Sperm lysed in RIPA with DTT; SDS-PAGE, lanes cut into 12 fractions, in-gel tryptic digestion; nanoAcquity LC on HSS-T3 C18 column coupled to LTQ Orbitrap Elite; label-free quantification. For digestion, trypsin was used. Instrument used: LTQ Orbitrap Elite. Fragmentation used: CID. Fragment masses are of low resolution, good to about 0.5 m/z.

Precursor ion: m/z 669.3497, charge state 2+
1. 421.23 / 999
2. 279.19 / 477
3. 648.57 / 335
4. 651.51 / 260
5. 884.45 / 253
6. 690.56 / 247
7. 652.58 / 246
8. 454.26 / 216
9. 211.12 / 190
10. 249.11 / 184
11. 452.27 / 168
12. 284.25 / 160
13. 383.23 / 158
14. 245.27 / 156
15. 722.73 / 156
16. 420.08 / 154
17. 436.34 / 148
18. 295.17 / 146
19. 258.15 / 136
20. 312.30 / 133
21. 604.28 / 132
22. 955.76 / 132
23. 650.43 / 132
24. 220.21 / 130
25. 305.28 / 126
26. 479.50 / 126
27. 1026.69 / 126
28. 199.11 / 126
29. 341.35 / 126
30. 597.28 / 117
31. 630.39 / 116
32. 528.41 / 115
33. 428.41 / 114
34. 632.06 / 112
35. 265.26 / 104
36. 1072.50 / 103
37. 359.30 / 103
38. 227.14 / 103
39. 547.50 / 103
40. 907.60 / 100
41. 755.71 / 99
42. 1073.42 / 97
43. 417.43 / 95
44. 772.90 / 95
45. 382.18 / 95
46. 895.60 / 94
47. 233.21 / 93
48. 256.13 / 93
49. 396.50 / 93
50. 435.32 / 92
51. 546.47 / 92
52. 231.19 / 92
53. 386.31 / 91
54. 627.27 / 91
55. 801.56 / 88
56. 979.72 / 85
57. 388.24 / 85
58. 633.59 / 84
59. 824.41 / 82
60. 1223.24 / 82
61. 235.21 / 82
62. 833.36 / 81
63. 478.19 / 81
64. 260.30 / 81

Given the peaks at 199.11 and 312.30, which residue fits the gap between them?
Observed difference: 113.19. Matching residue: leucine or isoleucine (L/I). Residue mass: 113.08.

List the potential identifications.
TPIAAGHPSM(ox)NLL, secure, 99%

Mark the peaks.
{"648.57": "b7", "884.45": "y8", "690.56": "y6", "454.26": "b5", "284.25": "a3", "383.23": "b4", "245.27": "y2", "436.34": "b5-H2O", "312.30": "b3", "1026.69": "y10", "199.11": "b2", "341.35": "y3-H2O", "630.39": "b7-H2O", "359.30": "y3", "979.72": "b10"}

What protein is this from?
Isocitrate dehydrogenase [NAD] subunit alpha, mitochondrial (Idh3a, Q9D6R2), residues 101 to 113.